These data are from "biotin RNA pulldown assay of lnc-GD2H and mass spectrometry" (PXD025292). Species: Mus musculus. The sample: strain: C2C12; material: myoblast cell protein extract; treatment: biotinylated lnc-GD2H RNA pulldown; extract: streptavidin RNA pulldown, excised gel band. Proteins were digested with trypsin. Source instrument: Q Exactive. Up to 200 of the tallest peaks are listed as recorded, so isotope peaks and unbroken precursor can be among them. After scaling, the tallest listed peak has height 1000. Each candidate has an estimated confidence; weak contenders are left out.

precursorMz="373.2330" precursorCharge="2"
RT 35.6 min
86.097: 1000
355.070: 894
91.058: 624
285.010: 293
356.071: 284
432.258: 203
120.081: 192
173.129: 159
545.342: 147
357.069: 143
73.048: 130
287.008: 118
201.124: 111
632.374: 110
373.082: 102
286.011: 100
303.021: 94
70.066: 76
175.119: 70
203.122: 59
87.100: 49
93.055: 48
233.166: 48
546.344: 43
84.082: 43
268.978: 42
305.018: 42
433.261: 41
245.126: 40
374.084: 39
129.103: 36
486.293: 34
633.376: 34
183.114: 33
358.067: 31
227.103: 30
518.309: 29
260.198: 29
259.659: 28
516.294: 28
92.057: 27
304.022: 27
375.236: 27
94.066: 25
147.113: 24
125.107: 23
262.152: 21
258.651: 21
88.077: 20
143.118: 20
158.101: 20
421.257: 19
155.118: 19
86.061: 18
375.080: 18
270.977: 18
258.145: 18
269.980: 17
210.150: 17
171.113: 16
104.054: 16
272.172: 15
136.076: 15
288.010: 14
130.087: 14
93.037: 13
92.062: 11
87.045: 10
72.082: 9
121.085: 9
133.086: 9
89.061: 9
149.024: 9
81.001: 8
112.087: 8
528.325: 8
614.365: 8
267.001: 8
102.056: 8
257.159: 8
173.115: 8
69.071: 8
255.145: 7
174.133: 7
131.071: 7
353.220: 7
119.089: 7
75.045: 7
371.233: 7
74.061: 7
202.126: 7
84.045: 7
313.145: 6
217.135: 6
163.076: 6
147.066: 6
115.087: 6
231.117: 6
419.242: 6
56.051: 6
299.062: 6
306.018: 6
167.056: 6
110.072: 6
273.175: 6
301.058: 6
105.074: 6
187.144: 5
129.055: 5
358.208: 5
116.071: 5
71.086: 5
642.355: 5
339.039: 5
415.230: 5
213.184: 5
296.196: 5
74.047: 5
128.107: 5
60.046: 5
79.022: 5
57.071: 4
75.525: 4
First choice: LSLGLSR - 0.99
Modified residues: none; Calculated mass: 744.4494 Da; Mass error: +2.8 ppm; Explained intensity: 33%; Bond coverage: 6 of 6; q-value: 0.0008; Protein match: PDZ and LIM domain protein 7 (Pdlim7, Q3TJD7); Protein positions: 77-83; Species: Mus musculus; Neutral mass: 744.451 Da; Stretches of unproven order: none
Fragment annotation:
60.046	immonium S
86.097	immonium L/I
87.100	immonium L/I isotope
112.087	immonium R-NH3
173.129	a2
174.133	a2 isotope
175.119	y1
183.114	b2-H2O
201.124	b2
202.126	b2 isotope
245.126	y2-NH3
258.145	SLG internal
262.152	y2
296.196	b3-H2O
353.220	b4-H2O
358.208	y3-NH3
371.233	b4
375.236	y3
415.230	y4-NH3
432.258	y4
433.261	y4 isotope
545.342	y5
546.344	y5 isotope
614.365	y6-H2O
632.374	y6
633.376	y6 isotope